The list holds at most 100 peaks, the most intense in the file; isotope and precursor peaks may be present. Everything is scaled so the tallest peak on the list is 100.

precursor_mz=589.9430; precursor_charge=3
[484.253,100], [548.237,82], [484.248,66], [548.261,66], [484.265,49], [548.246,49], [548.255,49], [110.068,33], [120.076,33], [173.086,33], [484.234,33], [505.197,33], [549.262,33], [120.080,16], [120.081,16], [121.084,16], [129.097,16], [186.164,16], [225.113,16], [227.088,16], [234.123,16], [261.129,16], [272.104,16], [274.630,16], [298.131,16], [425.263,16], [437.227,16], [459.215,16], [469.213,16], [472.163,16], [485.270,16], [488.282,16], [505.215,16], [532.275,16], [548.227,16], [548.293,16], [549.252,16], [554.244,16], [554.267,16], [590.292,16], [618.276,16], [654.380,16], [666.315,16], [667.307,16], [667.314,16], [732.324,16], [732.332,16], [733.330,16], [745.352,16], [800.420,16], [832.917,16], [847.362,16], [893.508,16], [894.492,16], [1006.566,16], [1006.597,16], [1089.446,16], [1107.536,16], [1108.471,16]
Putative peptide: IM(+15.99)DEINFGNGLPEM(+15.99)R
Estimated probability: 90%
Theoretical neutral mass: 1766.7968 Da | Precursor mass error: +5.9 ppm | Share of listed intensity explained: 21% | Bond coverage: 5 of 14 | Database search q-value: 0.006 | From protein: Methyltransferase (CHLRE_12g500500v5, A0A2K3D3B1) | Location: 270-284 | Protein's organism: Chlamydomonas reinhardtii | Observed mass: 1766.807 Da | Order not shown by the fragments: I1-M2, D3-E4, F7-L11, P12-R15
Peak assignments: immonium F (120.081); b2 (261.129); y4^2+ (274.630); y4-CH4SO (484.253); b4 (505.197); y4 (548.246); b5 (618.276); b6 (732.324); y13-H2O^2+ (745.352); b10-H2O (1089.446)

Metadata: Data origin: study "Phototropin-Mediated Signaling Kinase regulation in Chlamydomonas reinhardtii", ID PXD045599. The origin of the sample is Chlamydomonas reinhardtii. The enzyme used for digestion was trypsin. Acquired on TripleTOF 5600.